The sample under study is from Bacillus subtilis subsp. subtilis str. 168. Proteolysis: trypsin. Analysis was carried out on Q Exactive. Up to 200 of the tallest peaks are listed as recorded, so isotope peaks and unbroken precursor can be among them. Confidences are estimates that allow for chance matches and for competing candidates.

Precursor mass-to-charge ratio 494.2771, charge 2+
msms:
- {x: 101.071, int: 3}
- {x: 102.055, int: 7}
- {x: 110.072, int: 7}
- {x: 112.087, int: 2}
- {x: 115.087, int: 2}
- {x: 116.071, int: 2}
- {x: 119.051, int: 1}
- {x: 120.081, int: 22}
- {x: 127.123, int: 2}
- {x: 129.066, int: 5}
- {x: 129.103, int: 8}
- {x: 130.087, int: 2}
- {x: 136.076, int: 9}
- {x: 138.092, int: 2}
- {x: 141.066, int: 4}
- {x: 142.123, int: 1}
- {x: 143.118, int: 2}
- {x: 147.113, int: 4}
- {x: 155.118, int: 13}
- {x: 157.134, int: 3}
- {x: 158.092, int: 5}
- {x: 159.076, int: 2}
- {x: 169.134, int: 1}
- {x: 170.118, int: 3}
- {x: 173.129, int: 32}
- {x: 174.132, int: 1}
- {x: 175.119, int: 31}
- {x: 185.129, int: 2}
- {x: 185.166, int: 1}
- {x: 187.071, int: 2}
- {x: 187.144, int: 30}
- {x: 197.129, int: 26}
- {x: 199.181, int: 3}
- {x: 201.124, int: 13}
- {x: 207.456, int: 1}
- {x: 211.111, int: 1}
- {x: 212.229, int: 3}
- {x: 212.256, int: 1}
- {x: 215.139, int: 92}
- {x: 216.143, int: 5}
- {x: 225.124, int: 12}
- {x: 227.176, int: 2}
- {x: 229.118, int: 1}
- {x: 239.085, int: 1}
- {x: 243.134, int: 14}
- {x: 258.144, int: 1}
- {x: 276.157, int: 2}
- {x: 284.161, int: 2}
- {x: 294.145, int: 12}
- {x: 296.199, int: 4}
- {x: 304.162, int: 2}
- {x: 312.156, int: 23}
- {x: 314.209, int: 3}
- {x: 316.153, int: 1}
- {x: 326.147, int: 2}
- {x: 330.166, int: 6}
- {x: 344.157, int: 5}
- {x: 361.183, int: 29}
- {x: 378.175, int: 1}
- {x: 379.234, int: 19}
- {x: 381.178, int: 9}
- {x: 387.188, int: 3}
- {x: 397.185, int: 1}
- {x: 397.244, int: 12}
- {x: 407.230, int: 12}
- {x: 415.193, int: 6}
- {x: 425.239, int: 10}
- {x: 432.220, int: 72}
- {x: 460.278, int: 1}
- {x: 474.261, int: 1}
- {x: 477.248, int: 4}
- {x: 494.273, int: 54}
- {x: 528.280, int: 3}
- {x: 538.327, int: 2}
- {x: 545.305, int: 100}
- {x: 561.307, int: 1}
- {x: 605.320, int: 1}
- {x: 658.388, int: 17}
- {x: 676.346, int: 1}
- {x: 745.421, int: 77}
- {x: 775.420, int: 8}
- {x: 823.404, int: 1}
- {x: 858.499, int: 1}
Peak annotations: {"175.119": "y1", "304.162": "y2", "361.183": "y3", "432.220": "y4", "545.305": "y5", "658.388": "y6", "745.421": "y7", "858.499": "y8", "243.134": "b2", "330.166": "b3", "158.092": "y1-NH3", "344.157": "y3-NH3", "415.193": "y4-NH3", "528.280": "y5-NH3", "225.124": "b2-H2O", "312.156": "b3-H2O", "425.239": "b4-H2O", "538.327": "b5-H2O", "102.055": "a1", "215.139": "a2", "101.071": "int AG-CO", "129.066": "int AG", "157.134": "int LA-CO", "159.076": "int GE-CO", "173.129": "int LS-CO", "185.129": "int LA", "187.071": "int GE", "199.181": "int IL-CO", "201.124": "int LS", "227.176": "int IL", "296.199": "int LSI-H2O", "314.209": "int LSI", "112.087": "imm R-NH3", "174.132": "int LS-CO 13C", "216.143": "a2 13C"}
Likeliest peptide: ELSILAGER (0.99)
Formula: C42H74N12O15 | Mass error: -0.0 ppm | Matched intensity: 67% | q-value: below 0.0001 | Taxon: Bacillus subtilis | Observed mass: 986.540 Da